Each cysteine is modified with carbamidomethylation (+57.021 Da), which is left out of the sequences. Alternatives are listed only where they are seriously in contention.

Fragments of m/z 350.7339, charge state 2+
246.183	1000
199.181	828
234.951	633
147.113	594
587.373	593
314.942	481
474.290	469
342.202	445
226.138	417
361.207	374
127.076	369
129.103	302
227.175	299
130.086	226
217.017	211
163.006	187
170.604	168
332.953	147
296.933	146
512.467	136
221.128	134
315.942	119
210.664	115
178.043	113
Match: ISVVLVA (0.30); or LSVVLVA (0.30)
Leucine and isoleucine cannot be told apart here.
Interpreted peaks (top candidate): 587.37 y6

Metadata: Sample details: organism: Nicotiana benthamiana. Protease for the digest: trypsin. Acquisition: HCD on Orbitrap Exploris 480.